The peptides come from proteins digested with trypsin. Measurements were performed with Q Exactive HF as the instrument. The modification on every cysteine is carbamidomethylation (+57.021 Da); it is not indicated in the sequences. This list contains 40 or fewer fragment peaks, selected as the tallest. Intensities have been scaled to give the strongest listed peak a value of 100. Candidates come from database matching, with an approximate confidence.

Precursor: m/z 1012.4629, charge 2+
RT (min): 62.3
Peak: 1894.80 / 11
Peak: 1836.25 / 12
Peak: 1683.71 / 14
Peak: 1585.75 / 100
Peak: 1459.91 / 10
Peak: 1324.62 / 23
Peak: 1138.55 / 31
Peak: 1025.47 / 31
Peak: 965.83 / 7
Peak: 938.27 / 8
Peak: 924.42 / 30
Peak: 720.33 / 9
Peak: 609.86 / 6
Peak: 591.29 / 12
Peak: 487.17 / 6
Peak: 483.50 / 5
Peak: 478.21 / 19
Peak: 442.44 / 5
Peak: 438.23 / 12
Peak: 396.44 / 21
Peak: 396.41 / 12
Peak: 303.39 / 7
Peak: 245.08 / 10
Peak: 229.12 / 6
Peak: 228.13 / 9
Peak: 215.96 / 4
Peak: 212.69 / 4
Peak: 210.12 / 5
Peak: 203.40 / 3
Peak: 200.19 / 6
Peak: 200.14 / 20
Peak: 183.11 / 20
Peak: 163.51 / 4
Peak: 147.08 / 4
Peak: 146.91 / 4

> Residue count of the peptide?
It has 18 residues.

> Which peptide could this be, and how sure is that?
QVLDEDGELTGFELCGNK
ID confidence: 0.99

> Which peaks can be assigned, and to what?
a2 at 200.14; b2-H2O at 210.12; b2 at 228.13; int LD at 229.12; int DE at 245.08; b4-H2O at 438.23; y4 at 478.21; y5 at 591.29; y6 at 720.33; y8 at 924.42; y9 at 1025.47; y10 at 1138.55; y12 at 1324.62; y15 at 1683.71

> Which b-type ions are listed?
b2.

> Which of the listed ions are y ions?
y4, y5, y6, y8, y9, y10, y12 and y15.

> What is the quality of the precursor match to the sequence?
The m/z calculates to 1012.4675, so the error is -4.5 ppm.

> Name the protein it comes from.
ER membrane protein complex subunit 1 (A0A3Q0KBM3), residues 74 to 91.